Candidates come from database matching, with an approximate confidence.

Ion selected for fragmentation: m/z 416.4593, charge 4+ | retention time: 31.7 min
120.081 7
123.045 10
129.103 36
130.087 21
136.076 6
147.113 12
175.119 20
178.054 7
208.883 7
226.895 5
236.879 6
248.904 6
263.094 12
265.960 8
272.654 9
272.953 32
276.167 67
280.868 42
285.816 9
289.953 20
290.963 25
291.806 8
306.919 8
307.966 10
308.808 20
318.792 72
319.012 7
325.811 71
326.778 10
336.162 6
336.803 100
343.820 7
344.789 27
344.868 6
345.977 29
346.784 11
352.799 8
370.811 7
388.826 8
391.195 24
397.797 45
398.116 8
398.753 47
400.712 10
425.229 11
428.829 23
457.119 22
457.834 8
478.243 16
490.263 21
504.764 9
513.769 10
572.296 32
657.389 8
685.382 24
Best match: TGKTEHLTSAM[+15.9949]VDTR
ID confidence: highly likely
Elemental formula: C67H115N21O26S
Matched intensity: 15%
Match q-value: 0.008
Source protein: 40S ribosomal protein S18, putative (Tc00.1047053506679.100, Q4E093)
Species: Trypanosoma cruzi
Neutral mass: 1661.808 Da
Order taken from the database: T1-S9
What each peak is:
175.12 → y1
276.17 → y2
391.20 → y3
478.24 → b9 2+
490.26 → y4
504.76 → b10-H2O 2+
513.77 → b10 2+

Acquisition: Organisms in this study: Leishmania tarentolae and Trypanosoma cruzi strain CL Brener. The digestion used trypsin. MS used: Q Exactive.